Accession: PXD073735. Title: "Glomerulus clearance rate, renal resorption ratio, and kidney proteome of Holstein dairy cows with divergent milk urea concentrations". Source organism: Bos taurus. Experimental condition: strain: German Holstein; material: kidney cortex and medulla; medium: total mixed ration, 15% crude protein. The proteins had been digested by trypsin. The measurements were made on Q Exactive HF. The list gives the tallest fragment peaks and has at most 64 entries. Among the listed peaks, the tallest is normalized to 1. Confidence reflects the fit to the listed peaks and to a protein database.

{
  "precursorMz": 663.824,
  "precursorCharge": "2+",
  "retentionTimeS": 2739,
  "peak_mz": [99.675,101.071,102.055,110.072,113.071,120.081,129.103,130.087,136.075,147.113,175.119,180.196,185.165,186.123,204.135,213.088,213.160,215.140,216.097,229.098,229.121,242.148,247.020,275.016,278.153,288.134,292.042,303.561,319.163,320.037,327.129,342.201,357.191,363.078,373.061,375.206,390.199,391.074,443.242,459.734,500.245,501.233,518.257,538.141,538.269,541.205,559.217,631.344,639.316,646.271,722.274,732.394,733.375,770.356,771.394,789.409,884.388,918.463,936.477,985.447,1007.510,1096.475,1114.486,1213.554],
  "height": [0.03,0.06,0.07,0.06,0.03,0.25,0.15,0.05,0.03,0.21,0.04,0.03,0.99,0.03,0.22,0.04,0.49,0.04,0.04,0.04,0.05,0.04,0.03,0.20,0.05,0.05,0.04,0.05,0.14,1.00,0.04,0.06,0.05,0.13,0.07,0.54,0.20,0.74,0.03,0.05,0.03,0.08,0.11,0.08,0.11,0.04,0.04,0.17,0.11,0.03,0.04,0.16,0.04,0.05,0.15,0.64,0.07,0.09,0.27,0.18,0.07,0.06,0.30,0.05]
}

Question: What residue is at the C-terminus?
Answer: That is lysine (K).

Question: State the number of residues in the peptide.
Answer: Number of residues: 11.

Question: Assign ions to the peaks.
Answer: y1 +K at 147.11, y2 +M at 278.15, y3 +P at 375.21, y4 +Y at 538.27, y5 +T at 639.32, y6 +M at 770.36, y8 +TN at 985.45, y9 +E at 1114.49, y10 +V at 1213.55, b2 +LV at 213.16, b3 +E at 342.20, y1-H2O at 129.10, y1-NH3 at 130.09, y9-H2O at 1096.48, a2 at 185.17, imm(E) at 102.06, imm(Y) at 136.08

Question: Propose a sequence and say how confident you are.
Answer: LVETNMTYPMK 99%

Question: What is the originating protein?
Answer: 17beta-estradiol 17-dehydrogenase (LOC508455, Q2KIL9), residues 248 to 258 (shared; other genes: 1).

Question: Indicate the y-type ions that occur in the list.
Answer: y1, y2, y3, y4, y5, y6, y8, y9 and y10.

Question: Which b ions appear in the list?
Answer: b2 and b3.

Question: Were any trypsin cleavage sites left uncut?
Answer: None.